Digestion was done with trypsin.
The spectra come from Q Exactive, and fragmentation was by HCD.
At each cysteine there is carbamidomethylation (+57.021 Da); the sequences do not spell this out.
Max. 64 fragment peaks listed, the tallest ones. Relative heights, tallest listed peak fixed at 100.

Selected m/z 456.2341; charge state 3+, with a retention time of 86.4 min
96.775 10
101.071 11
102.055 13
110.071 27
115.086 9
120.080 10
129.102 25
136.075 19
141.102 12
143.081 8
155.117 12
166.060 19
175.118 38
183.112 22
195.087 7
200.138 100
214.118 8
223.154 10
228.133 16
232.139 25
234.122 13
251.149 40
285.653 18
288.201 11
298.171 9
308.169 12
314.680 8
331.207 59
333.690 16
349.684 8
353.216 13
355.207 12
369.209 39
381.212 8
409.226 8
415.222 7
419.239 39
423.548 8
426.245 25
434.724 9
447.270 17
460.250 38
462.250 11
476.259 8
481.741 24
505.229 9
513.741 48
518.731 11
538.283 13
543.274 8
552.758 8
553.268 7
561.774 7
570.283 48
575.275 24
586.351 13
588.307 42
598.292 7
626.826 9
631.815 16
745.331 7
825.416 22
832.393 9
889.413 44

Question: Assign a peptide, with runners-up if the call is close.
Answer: NLLHGPM(+15.99)QEVGR
Estimated confidence: 99%

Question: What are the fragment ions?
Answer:
mz,ion
175.118,y1
232.139,y2
331.207,y3
460.250,y4
588.307,y5
832.393,y7
889.413,y8
513.741,y9++
570.283,y10++
626.826,y11++
228.133,b2
285.653,y5-H2O++
825.416,y8-CH4SO
481.741,y9-CH4SO++
505.229,y9-NH3++
538.283,y10-CH4SO++
561.774,y10-NH3++
200.138,a2
195.087,HG internal
223.154,LH-CO internal
251.149,LH internal
308.169,LHG internal
101.071,immonium Q
102.055,immonium E
110.071,immonium H

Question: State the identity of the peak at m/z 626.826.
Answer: m/z 626.826 = y11++; the last 11 residues (LLHGPMQEVGR), charge 2+.

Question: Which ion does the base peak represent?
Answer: At m/z 200.138 the ion is a2, which denotes the first 2 residues (NL), charge 1+, minus CO.

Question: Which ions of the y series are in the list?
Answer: y1, y2, y3, y4, y5, y7, y8, y9, y10 and y11.

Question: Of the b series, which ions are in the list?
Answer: b2.